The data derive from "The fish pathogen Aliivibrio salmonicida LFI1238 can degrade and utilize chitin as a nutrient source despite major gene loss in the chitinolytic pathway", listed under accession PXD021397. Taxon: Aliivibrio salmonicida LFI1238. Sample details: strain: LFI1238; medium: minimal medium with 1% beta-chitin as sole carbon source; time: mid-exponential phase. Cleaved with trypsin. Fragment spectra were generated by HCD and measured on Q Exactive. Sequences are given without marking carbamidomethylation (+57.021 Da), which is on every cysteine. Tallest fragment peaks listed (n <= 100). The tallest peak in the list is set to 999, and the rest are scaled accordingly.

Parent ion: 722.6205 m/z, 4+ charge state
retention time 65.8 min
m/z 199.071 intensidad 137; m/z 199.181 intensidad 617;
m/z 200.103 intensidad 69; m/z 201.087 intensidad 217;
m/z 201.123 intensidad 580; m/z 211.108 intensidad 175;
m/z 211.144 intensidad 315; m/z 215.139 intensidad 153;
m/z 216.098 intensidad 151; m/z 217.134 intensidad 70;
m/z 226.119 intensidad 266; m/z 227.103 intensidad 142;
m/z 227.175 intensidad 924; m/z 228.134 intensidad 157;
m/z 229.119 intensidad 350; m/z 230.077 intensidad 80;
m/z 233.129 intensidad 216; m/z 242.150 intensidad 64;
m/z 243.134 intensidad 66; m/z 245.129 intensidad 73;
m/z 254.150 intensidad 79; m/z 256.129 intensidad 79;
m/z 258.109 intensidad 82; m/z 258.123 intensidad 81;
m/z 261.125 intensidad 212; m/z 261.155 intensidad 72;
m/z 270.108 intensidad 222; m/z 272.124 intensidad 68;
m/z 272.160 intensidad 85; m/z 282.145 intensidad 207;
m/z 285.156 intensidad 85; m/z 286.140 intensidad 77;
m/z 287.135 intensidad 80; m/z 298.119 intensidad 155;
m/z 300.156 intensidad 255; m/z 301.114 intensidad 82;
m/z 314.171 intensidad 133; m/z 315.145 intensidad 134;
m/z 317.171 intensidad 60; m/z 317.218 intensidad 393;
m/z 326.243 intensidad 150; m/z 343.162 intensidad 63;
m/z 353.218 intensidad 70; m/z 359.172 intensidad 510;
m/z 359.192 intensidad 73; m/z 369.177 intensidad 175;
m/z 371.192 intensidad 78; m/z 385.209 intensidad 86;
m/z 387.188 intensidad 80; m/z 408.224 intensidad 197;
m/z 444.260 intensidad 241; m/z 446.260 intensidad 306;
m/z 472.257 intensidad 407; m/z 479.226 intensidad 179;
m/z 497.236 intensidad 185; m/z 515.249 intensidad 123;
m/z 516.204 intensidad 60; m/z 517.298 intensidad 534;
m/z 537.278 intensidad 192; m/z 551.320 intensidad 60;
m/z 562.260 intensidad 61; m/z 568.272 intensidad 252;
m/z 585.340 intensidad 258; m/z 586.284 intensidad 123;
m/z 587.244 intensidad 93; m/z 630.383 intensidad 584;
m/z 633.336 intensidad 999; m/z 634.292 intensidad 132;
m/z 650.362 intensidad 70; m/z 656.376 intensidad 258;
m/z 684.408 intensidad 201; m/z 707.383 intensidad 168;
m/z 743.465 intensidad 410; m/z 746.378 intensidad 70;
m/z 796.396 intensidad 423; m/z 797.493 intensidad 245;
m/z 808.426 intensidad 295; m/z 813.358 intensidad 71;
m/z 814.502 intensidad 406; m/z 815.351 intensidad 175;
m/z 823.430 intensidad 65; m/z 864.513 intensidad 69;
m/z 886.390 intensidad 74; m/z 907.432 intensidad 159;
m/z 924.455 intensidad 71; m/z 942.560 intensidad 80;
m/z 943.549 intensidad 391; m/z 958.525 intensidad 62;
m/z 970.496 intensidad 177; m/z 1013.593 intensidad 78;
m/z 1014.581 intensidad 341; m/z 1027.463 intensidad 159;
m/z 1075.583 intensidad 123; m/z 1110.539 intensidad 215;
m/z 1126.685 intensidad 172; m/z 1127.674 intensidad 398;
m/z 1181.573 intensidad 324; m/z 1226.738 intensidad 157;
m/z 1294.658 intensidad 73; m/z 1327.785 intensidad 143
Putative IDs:
- EVASQANDAAGDGTTTATVLAQ(deam)AIIAEGLK | 98%
Elemental formula: C121H203N33O48; Precursor error: +2.4 ppm; Protein's organism: Aliivibrio salmonicida; Precursor neutral mass: 2886.453 Da; Residues the ladder does not order: E1-V2, N7-D8, A10-A17, G28-K30
Interpreted peaks: 200.103 int. AAG | 201.123 a2 | 211.108 b2-H2O | 229.119 b2 | 230.077 int. GDG | 258.109 int. DAA | 272.124 int. AQ(deam)A | 272.160 a3 | 282.145 b3-H2O | 287.135 int. ASQ | 300.156 b3 | 301.114 int. AND | 314.171 int. LAQ(deam) | 317.218 y3 | 359.192 a4 | 369.177 b4-H2O | 371.192 int. IAEG | 385.209 int. LAQ(deam)A | 387.188 b4 | 446.260 y4 | 497.236 b5-H2O | 515.249 b5 | 517.298 y5 | 568.272 b6-H2O | 586.284 b6 | 630.383 y6 | 743.465 y7 | 814.502 y8 | 815.351 b8 | 886.390 b9 | 943.549 y9 | 1014.581 y10 | 1127.674 y11 | 1226.738 y12 | 1294.658 y27++ | 1327.785 y13